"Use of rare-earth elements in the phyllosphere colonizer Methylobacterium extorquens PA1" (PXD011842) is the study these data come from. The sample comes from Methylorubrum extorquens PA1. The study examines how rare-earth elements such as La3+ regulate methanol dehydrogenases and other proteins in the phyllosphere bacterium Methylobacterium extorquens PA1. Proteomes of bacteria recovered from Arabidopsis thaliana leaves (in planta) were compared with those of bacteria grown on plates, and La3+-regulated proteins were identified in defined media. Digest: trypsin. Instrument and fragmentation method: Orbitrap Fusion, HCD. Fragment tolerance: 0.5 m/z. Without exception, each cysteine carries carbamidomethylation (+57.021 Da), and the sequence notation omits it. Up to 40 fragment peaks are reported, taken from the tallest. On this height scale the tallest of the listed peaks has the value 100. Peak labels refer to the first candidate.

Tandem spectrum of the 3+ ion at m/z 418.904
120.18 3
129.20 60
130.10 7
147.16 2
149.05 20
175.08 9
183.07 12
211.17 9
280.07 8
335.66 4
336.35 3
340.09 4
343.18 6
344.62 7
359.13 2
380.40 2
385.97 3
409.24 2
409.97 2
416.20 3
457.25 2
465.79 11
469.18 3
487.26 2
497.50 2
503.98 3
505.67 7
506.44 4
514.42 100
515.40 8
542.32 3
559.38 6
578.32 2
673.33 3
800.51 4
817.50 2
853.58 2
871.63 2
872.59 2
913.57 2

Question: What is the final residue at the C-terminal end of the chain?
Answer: Arginine, R.

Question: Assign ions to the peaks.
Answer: 514.42 y8++; 465.79 y7++; 175.08 y1+; 211.17 b2-NH3+; 344.62 y5++; 559.38 y4+; 542.32 y4-NH3+; 817.50 y6+; 578.32 y9++

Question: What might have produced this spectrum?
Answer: VKPLEEPMRR (secure, 99%)

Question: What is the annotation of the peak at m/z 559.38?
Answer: m/z 559.38 corresponds to y4+, i.e. the last 4 residues (PMRR), charge 1+.